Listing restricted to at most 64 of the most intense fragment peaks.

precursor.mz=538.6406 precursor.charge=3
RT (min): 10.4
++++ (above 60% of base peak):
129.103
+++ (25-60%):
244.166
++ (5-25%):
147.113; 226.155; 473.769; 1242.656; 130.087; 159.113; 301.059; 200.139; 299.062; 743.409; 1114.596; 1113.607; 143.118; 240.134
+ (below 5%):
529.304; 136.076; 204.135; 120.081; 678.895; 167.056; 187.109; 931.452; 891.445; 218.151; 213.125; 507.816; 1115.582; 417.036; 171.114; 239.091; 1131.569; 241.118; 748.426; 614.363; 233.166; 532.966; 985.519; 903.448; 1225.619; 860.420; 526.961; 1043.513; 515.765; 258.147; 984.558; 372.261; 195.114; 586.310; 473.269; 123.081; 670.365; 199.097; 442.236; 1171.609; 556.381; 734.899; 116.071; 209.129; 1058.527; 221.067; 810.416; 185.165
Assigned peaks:
147.113	y1 +K
244.166	y2 +P
372.261	y3 +K
556.381	y5 +LA
614.363	y11++
678.895	y12++ +E
743.409	y13++ +E
258.147	b2 +KE
1058.527	b9
1171.609	b10 +L
586.310	b10++
1242.656	b11 +A
129.103	y1-H2O
130.087	y1-NH3
226.155	y2-H2O
670.365	y12-NH3++
734.899	y13-NH3++
240.134	b2-H2O
241.118	b2-NH3
810.416	b7-H2O
1225.619	b11-NH3
532.966	precursor-NH3+++
Candidate peptides:
#1 KEEVERGMVLAKPK - 0.99
PTMs: none | Molecular formula: C70H124N20O21S | Calculated mass: 1612.8971 Da | Intensity explained: 61% | Bond coverage: 8 of 13 | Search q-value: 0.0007 | Source protein: Elongation factor Tu (tufB, A0A0K2G9S8) | Position in protein: 291-304 | Taxon: Nitrospira moscoviensis | Observed mass: 1612.900 Da | Order taken from the database: V4-V9

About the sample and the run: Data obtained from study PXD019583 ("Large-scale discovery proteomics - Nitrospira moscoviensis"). Source species: Nitrospira moscoviensis. Enzymatic digestion was performed using trypsin. Acquisition instrument: Q Exactive.